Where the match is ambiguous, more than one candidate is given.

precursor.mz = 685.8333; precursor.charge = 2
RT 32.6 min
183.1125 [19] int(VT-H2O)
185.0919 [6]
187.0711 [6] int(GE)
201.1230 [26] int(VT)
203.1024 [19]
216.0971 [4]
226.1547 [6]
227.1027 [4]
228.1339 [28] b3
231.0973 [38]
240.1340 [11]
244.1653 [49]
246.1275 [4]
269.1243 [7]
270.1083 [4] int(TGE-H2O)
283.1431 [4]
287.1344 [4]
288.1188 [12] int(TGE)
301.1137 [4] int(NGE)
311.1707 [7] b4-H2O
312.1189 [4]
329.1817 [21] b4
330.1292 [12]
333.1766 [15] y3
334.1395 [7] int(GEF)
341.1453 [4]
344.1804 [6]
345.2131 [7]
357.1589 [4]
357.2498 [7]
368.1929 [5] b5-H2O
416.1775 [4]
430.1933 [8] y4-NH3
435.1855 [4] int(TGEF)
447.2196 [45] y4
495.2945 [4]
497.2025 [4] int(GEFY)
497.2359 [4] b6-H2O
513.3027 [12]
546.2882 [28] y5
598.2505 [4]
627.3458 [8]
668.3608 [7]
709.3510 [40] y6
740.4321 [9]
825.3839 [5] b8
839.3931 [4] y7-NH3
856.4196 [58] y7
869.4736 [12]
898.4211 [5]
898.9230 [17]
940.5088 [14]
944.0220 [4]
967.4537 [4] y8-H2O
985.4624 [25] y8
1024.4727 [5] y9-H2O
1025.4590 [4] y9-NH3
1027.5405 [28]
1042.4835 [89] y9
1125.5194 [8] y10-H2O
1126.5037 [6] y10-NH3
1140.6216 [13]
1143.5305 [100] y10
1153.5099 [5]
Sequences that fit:
- GAVTGEFYVNGEK, probability 99%
Chemical formula: C61H91N15O21 | Calculated monoisotopic mass: 1369.6514 Da | Precursor mass error: +0.5 ppm | Intensity explained: 63% | Cleavages seen: 8 of 12 | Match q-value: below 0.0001 | From protein: Uncharacterized protein (CTHT_0055120, G0SBX3) | Neutral mass: 1369.652 Da | Order not shown by the fragments: G1-V3, G11-K13

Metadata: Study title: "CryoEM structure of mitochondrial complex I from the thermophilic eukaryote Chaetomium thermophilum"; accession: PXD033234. The sample was taken from Thermochaetoides thermophila. The digest was prepared with trypsin. Spectra were acquired by HCD fragmentation; the instrument was Orbitrap Fusion Lumos.